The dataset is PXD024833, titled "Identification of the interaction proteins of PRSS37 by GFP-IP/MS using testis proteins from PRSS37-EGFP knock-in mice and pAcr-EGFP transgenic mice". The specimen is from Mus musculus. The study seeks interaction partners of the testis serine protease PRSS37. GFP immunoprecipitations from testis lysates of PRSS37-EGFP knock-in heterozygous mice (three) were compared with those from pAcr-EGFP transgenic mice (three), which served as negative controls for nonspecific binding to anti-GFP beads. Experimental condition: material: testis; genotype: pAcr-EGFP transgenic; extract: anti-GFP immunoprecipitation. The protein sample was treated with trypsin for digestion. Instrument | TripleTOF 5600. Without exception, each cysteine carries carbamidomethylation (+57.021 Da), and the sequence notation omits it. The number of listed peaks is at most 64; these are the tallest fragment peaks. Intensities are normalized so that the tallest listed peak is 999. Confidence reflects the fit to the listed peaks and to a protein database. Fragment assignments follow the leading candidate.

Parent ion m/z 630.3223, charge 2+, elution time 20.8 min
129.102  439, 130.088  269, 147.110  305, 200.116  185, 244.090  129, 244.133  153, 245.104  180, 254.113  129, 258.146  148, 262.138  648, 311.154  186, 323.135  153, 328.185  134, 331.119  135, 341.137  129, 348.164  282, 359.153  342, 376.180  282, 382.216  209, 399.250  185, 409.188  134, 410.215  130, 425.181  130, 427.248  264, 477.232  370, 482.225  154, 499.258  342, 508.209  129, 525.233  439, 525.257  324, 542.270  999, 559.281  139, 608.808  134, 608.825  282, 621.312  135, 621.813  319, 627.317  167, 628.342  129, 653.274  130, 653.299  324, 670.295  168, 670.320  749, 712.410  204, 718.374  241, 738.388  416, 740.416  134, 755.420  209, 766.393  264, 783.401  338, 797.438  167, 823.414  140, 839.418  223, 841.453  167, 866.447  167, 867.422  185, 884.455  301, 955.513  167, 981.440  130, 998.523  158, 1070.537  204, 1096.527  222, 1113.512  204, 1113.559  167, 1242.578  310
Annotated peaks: y1 at 147.110, y2 at 262.138, y6 at 718.374, b4 at 542.270, b5 at 670.320, b8 at 998.523, b9 at 1113.512, y1-H2O at 129.102, y1-NH3 at 130.088, y2-H2O at 244.133, b4-NH3 at 525.233, b5-NH3 at 653.299, b9-NH3 at 1096.527, prec-H2O²⁺ at 621.312, prec-NH3²⁺ at 621.813
Hits:
#1 HKFEQVTQDK: probable
Modifications: none
Calculated mass: 1258.6306 Da
Observed mass: 1258.630 Da